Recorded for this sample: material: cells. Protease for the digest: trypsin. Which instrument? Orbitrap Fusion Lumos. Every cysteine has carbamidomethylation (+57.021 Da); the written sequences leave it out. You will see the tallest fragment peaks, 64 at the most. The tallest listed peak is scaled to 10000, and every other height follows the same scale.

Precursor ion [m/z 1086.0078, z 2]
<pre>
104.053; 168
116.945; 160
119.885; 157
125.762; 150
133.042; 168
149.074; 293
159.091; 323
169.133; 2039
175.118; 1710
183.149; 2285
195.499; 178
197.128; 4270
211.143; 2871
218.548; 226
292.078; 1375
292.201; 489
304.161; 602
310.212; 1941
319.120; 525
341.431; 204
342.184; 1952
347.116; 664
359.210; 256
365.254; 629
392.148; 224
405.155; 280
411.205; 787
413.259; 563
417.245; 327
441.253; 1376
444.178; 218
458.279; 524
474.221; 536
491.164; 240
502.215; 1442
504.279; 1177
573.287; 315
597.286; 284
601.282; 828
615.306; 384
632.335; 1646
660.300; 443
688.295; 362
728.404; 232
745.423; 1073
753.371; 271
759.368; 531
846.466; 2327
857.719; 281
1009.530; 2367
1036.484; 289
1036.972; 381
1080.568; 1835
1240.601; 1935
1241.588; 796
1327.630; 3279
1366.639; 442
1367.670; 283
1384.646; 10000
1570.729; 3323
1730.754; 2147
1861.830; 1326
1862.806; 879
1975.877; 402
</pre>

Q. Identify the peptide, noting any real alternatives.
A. VPIMCWGSCAYTIQSIER [0.99]

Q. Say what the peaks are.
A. imm. M (104.053), imm. C(cam) (133.042), imm. W (159.091), a2 (169.133), y1 (175.118), int PI-CO (183.149), b2 (197.128), int PI (211.143), int MC (292.078), b3-H2O (292.201), y2 (304.161), b3 (310.212), int CW-CO (319.120), int PIM (342.184), int CW (347.116), a4 (413.259), y3 (417.245), b4 (441.253), int PIMC (502.215), y4 (504.279), a5 (573.287), b5 (601.282), y5-NH3 (615.306), y5 (632.335), int PIMCW (688.295), y6 (745.423), y7 (846.466), y8 (1009.530), y9 (1080.568), y10 (1240.601), y11 (1327.630), y12-H2O (1366.639), y12 (1384.646), y13 (1570.729), y14 (1730.754)

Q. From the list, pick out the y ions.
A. y1, y2, y3, y4, y5, y6, y7, y8, y9, y10, y11, y12, y13 and y14.

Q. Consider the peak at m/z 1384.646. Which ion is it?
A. The peak at m/z 1384.646 is the ion y12, which here means the last 12 residues (GSCAYTIQSIER), charge 1+.

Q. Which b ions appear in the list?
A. b2, b3, b4 and b5.